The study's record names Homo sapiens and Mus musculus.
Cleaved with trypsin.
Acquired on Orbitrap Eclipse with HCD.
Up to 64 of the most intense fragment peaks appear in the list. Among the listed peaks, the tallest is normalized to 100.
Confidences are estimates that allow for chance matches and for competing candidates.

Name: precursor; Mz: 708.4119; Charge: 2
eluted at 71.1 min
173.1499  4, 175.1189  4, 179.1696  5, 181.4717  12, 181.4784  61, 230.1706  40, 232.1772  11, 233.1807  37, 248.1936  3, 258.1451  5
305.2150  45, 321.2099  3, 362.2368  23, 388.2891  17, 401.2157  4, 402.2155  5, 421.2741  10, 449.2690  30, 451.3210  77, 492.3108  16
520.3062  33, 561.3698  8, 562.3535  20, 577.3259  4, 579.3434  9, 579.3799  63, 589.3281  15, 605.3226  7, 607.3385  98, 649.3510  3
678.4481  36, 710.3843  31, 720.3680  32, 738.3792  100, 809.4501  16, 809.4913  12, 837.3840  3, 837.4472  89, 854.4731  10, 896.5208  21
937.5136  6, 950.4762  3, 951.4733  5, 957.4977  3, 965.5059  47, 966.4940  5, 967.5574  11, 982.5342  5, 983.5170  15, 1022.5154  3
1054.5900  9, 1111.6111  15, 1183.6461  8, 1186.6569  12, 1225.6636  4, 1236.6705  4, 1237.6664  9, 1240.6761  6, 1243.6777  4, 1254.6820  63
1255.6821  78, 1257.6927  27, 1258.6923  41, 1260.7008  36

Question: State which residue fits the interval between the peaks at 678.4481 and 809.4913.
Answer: Gap 131.0432: methionine (M), residue mass 131.0405.

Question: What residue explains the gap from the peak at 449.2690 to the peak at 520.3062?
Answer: The gap equals 71.0372 and corresponds to alanine (A), which has a residue mass of 71.0371.

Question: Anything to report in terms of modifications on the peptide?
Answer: Yep: a TMTpro tag on the N-terminus and a TMTpro tag on K8.

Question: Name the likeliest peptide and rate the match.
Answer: [TMTpro]-GSASMVQK[TMTpro] 0.99

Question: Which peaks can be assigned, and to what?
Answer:
m/z 305.2150: intact tag
m/z 362.2368: b1
m/z 421.2741: a2
m/z 449.2690: b2
m/z 451.3210: y1
m/z 492.3108: a3
m/z 520.3062: b3
m/z 561.3698: y2-H2O
m/z 562.3535: y2-NH3
m/z 579.3434: a4
m/z 579.3799: y2
m/z 589.3281: b4-H2O
m/z 607.3385: b4
m/z 678.4481: y3
m/z 710.3843: a5
m/z 720.3680: b5-H2O
m/z 738.3792: b5
m/z 809.4501: a6
m/z 809.4913: y4
m/z 837.4472: b6
m/z 896.5208: y5
m/z 937.5136: a7
m/z 965.5059: b7
m/z 967.5574: y6
m/z 1054.5900: y7